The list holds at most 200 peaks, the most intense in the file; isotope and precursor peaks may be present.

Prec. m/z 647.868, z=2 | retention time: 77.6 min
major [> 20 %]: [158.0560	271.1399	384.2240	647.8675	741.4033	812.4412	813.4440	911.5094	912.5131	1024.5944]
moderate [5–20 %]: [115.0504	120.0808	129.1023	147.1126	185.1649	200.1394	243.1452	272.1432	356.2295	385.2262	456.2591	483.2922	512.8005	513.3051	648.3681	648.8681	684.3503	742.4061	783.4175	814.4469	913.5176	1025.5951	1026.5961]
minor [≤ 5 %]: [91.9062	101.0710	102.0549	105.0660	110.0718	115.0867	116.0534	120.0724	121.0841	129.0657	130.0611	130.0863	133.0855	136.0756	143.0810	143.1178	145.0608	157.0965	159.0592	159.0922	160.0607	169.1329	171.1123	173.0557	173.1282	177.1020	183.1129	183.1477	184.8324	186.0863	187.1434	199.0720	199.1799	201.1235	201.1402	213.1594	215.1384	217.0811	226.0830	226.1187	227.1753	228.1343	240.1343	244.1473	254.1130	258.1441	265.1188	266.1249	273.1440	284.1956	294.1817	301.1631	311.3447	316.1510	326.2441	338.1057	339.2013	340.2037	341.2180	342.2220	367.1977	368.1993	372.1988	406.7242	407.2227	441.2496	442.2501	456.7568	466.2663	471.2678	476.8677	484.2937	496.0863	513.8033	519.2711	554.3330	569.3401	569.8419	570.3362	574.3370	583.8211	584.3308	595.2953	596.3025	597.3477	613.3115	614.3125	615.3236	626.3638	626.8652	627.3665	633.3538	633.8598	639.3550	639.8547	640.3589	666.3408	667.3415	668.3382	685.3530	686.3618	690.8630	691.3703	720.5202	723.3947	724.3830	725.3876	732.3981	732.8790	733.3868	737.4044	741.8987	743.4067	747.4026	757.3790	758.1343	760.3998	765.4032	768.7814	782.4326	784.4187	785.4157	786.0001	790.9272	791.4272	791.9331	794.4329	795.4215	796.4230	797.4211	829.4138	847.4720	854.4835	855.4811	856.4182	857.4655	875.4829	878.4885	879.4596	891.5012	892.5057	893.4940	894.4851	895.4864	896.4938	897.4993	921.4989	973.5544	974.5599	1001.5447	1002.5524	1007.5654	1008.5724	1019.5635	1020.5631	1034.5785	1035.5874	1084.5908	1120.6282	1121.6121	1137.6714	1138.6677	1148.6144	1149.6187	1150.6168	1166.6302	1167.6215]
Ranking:
  [Carbamyl]-NILVAGSRFFK | near certain, 99%
Chemical formula: C60H95N17O15
Share of listed intensity explained: 84%
Species: Homo sapiens
Peak annotations: 147.1126 is y1; 294.1817 is y2; 441.2496 is y3; 597.3477 is y4; 741.4033 is y6; 812.4412 is y7; 406.7242 is y7^2; 911.5094 is y8; 456.2591 is y8^2; 1024.5944 is y9; 512.8005 is y9^2; 1137.6714 is y10; 569.3401 is y10^2; 158.0560 is b1; 271.1399 is b2; 384.2240 is b3; 483.2922 is b4; 554.3330 is b5; 854.4835 is b8; 1001.5447 is b9; 1148.6144 is b10; 129.1023 is y1-H2O; 130.0863 is y1-NH3; 723.3947 is y6-H2O; 724.3830 is y6-NH3; 794.4329 is y7-H2O; 795.4215 is y7-NH3; 893.4940 is y8-H2O; 894.4851 is y8-NH3; 1007.5654 is y9-NH3; 254.1130 is b2-NH3; 367.1977 is b3-NH3; 466.2663 is b4-NH3; 130.0611 is a1; 243.1452 is a2; 356.2295 is a3; 973.5544 is a9; 1120.6282 is a10; 639.3550 is precursor-NH3^2; 647.8675 is precursor^2; 101.0710 is int(AG-CO); 129.0657 is int(AG); 143.1178 is int(VA-CO); 145.0608 is int(GS); 171.1123 is int(VA); 185.1649 is int(LV-CO); 199.1799 is int(IL-CO); 213.1594 is int(LV); 227.1753 is int(IL); 228.1343 is int(VAG); 284.1956 is int(LVA); 301.1631 is int(GSR); 326.2441 is int(ILV); 341.2180 is int(LVAG); 372.1988 is int(AGSR); 120.0808 is imm(F); 121.0841 is imm(F) iso1; 159.0592 is b1 iso1; 160.0607 is b1 iso2; 244.1473 is a2 iso1; 272.1432 is b2 iso1; 273.1440 is b2 iso2; 342.2220 is int(LVAG) iso1; 368.1993 is b3-NH3 iso1; 385.2262 is b3 iso1; 407.2227 is y7^2 iso1; 442.2501 is y3 iso1; 456.7568 is y8^2 iso1; 484.2937 is b4 iso1; 513.3051 is y9^2 iso1; 513.8033 is y9^2 iso2; 569.8419 is y10^2 iso1; 639.8547 is precursor-NH3^2 iso1; 640.3589 is precursor-NH3^2 iso2; 648.3681 is precursor^2 iso1; 648.8681 is precursor^2 iso2; 725.3876 is y6-NH3 iso1; 742.4061 is y6 iso1; 743.4067 is y6 iso2; 796.4230 is y7-NH3 iso1; 797.4211 is y7-NH3 iso2; 813.4440 is y7 iso1; 814.4469 is y7 iso2; 855.4811 is b8 iso1; 895.4864 is y8-NH3 iso1; 912.5131 is y8 iso1; 913.5176 is y8 iso2; 974.5599 is a9 iso1; 1002.5524 is b9 iso1; 1008.5724 is y9-NH3 iso1; 1025.5951 is y9 iso1; 1026.5961 is y9 iso2; 1138.6677 is y10 iso1; 1149.6187 is b10 iso1; 1150.6168 is b10 iso2

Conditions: Sample origin: Homo sapiens. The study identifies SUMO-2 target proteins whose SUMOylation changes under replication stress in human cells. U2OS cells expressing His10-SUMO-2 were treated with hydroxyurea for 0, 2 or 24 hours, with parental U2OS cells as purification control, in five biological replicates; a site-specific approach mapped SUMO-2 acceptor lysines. Sample details: strain: U2OS; treatment: hydroxyurea; time: 24 h; extract: His10-SUMO-2 conjugate purification (denaturing). Digestion was done with trypsin. Fragmentation: HCD.